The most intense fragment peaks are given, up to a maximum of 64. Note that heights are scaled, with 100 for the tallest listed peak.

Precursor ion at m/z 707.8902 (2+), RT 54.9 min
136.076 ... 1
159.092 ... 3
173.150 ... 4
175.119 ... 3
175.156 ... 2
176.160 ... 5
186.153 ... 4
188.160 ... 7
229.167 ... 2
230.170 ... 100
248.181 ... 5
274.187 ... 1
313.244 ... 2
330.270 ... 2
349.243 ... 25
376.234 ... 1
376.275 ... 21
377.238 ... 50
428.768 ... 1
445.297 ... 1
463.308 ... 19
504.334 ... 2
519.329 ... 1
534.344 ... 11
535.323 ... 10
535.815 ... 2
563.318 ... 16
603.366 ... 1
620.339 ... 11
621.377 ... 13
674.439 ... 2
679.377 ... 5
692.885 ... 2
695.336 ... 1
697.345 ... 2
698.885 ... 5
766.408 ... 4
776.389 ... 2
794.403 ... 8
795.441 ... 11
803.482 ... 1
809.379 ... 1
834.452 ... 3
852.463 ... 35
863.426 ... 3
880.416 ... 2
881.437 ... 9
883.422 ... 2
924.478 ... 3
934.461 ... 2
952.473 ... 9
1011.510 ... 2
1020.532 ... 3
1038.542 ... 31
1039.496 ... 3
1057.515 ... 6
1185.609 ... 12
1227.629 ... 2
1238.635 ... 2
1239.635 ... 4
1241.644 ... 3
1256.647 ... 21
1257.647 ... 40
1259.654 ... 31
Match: (+229.16)-FWGSSSASK(+229.16), 0.99
Modified residues: a TMT 6/10/11-plex tag on the N-terminus and a TMT 6/10/11-plex tag on K9
Chemical formula: C59[13C]8H101N13[15N]2O18
Error: +0.0 ppm
Bond coverage: 7 of 8
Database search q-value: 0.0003
Protein's organism: Drosophila melanogaster
Observed mass: 1413.766 Da
Stretches of unproven order: none
Labelled peaks:
136.076 ... 1 ?
159.092 ... 3 imm W
173.150 ... 4 ?
175.119 ... 3 ?
175.156 ... 2 ?
176.160 ... 5 ?
186.153 ... 4 ?
188.160 ... 7 ?
229.167 ... 2 ?
230.170 ... 100 intact tag
248.181 ... 5 ?
274.187 ... 1 ?
313.244 ... 2 ?
330.270 ... 2 ?
349.243 ... 25 a1
376.234 ... 1 ?
376.275 ... 21 y1
377.238 ... 50 b1
428.768 ... 1 ?
445.297 ... 1 y2-H2O
463.308 ... 19 y2
504.334 ... 2 ?
519.329 ... 1 ?
534.344 ... 11 y3
535.323 ... 10 a2
535.815 ... 2 ?
563.318 ... 16 b2
603.366 ... 1 y4-H2O
620.339 ... 11 b3
621.377 ... 13 y4
674.439 ... 2 ?
679.377 ... 5 ?
692.885 ... 2 ?
695.336 ... 1 ?
697.345 ... 2 ?
698.885 ... 5 prec-H2O 2+
766.408 ... 4 a5
776.389 ... 2 b5-H2O
794.403 ... 8 b5
795.441 ... 11 y6
803.482 ... 1 ?
809.379 ... 1 ?
834.452 ... 3 y7-H2O
852.463 ... 35 y7
863.426 ... 3 b6-H2O
880.416 ... 2 ?
881.437 ... 9 b6
883.422 ... 2 ?
924.478 ... 3 a7
934.461 ... 2 b7-H2O
952.473 ... 9 b7
1011.510 ... 2 a8
1020.532 ... 3 y8-H2O
1038.542 ... 31 y8
1039.496 ... 3 b8
1057.515 ... 6 ?
1185.609 ... 12 ?
1227.629 ... 2 ?
1238.635 ... 2 ?
1239.635 ... 4 ?
1241.644 ... 3 ?
1256.647 ... 21 ?
1257.647 ... 40 ?
1259.654 ... 31 ?

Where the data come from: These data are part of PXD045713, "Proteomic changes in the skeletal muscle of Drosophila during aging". organism=Drosophila melanogaster. The sample: run type: fraction series; strain: w1118; material: thorax (skeletal muscle), male; mixed conditions: age 1 week and 8 weeks; fraction: 13. Proteolysis was carried out with trypsin. Acquisition details: instrument Orbitrap Fusion, fragmentation HCD.